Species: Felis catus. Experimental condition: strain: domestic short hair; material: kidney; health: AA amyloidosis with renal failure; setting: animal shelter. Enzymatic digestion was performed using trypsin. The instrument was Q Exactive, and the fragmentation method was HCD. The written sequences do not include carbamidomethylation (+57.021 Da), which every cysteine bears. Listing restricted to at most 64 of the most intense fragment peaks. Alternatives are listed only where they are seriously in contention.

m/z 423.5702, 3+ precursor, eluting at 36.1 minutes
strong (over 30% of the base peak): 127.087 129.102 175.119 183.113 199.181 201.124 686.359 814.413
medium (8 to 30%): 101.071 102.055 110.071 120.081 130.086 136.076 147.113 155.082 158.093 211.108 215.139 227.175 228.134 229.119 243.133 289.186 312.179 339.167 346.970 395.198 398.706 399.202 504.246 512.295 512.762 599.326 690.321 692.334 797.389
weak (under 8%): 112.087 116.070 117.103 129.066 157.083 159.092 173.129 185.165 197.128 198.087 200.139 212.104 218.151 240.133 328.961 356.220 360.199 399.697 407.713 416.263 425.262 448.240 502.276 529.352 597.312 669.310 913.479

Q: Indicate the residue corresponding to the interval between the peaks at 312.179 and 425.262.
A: Spacing 113.083 -> leucine or isoleucine (L/I), residue mass 113.084.

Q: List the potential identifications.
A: LIEVQSSSLHR
Confidence in the match: confident, 99%

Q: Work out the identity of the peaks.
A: 101.071 is immonium Q; 102.055 is immonium E; 110.071 is immonium H; 112.087 is immonium R-NH3; 158.093 is y1-NH3; 173.129 is int(SL-CO); 175.119 is y1; 183.113 is int(SL-H2O); 199.181 is a2; 200.139 is int(VQ-CO); 201.124 is int(SL); 211.108 is int(EV-H2O); 215.139 is int(IE-CO); 227.175 is b2; 228.134 is int(VQ); 229.119 is int(EV); 243.133 is int(IE); 312.179 is y2; 356.220 is b3; 398.706 is y7-H2O++; 399.202 is y7-NH3++; 407.713 is y7++; 425.262 is y3; 448.240 is y8-H2O++; 512.295 is y4; 512.762 is y9-H2O++; 599.326 is y5; 686.359 is y6; 797.389 is y7-NH3; 814.413 is y7; 913.479 is y8

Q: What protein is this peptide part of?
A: Endoplasmic reticulum metallopeptidase 1 (ERMP1, A0ABI7WP20), residues 146 to 156.

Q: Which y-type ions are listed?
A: y1, y2, y3, y4, y5, y6, y7 and y8.